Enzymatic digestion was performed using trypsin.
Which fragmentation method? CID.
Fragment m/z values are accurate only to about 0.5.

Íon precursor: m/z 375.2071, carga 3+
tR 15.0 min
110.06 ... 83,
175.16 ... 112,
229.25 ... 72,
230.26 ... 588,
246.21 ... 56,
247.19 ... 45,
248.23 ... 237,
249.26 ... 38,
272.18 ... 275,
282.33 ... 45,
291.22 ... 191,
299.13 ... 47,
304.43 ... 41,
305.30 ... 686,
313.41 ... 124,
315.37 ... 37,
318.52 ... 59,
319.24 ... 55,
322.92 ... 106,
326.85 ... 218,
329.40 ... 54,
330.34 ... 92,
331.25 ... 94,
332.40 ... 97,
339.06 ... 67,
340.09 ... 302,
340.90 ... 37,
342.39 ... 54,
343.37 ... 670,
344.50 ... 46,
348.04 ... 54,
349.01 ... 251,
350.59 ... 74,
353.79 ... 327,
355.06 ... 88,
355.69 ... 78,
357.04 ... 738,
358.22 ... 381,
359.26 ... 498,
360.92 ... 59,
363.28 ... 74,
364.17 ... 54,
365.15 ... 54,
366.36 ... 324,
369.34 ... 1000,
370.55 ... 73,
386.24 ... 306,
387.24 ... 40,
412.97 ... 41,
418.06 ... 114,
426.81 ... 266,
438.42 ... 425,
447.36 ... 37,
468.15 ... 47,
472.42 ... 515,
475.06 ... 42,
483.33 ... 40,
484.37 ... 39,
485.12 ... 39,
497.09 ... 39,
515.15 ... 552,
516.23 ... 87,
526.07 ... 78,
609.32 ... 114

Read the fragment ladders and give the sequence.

The neutral mass of the precursor (m/z 375.2071, 3+) is 1122.599 Da.

We read the y series from the C-terminus, starting from water plus a proton (19.018):
y1 175.16: +156.14 = R
y2 272.18: +97.02 = P
y3 386.24: +114.06 = N
y4 515.15: +128.91 = E
Remainder from the last y ion to MH+: 608.46 = an unassigned stretch

Starting from a proton (1.007), the b series reads from the N-terminus:
b1 343.37: +342.36 = L/I with the terminal +229.16
b2 472.42: +129.05 = E
b3 609.32: +136.90 = H

Assigned peptide (tmt)-LEHENPR, theoretical mass 1122.598 Da. Note that the steps do not separate L from I.

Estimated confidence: secure
What each peak is: 369.34 = parent-H2O+++ | 305.30 = b3++ | 343.37 = b1 | 515.15 = y4 | 472.42 = b2 | 386.24 = y3 | 272.18 = y2 | 426.81 = b5++ | 326.85 = y5++ | 609.32 = b3 | 175.16 = y1 | 516.23 = y4 M+1 | 110.06 = H immonium | 387.24 = y3 M+1 | 315.37 = a1